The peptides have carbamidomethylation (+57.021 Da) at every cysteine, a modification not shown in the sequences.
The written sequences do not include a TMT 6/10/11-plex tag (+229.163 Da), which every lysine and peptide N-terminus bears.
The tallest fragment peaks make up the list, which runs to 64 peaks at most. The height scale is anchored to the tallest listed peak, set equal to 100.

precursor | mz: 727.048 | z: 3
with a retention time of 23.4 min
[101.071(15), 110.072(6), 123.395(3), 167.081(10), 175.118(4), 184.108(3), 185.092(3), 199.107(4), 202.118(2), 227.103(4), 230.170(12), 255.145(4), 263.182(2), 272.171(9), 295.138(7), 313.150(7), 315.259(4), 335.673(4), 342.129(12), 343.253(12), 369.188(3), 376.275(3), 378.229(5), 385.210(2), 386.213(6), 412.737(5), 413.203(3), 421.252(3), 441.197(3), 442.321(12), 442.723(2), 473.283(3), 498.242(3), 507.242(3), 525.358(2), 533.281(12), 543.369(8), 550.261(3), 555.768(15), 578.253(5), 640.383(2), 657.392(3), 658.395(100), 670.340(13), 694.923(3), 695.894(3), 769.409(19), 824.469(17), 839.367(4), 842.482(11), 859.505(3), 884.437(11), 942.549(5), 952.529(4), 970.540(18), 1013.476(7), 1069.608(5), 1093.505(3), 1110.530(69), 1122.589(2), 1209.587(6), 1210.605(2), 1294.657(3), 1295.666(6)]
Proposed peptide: IVTDPSQVPEDVHFNPR, firm, 99%
Modifications: only the fixed ones
Calculated mass: 2178.1272 Da
Intensity explained: 89%
Protein: PGAP2-interacting protein (CWH43, A0A8V0YQ34)
Position in protein: 657-673
Taxon: Gallus gallus
Observed mass: 2178.122 Da
Residues the ladder does not order: P5-S6
Interpreted peaks:
b4	658.395
y9	1110.530
y6	769.409
b7	970.540
b6-18	824.469
y9^2	555.768
imm Q	101.071
y5	670.340
int PED	342.129
b2	442.321
y4	533.281
whole tag	230.170
b1	343.253
b6	842.482
y7	884.437
int PS-18	167.081
y2	272.171
b3	543.369
int PSQ-18	295.138
int PSQ	313.150
y8	1013.476
imm H	110.072
y3	386.213
y10	1209.587
b8	1069.608
a7	942.549
int PEDVH	578.253
y2-17	255.145
y5^2	335.673
b7-18	952.529
int PE-28	199.107
y1	175.118
int PE	227.103
a1	315.259
int VTDP	413.203
y3-17	369.188
y8-18^2	498.242
int VPED	441.197
y8^2	507.242
y9-17	1093.505
int PS	185.092
y7^2	442.723
b4-18	640.383
b3-18	525.358
y6^2	385.210

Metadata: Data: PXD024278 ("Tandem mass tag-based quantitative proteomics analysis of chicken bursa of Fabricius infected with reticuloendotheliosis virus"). Sample origin: Gallus gallus. Sample conditions: strain: specific-pathogen-free chicken; material: bursa of Fabricius; fraction: 8. The protease used was trypsin. Spectra were acquired by HCD fragmentation; the instrument was Q Exactive Plus.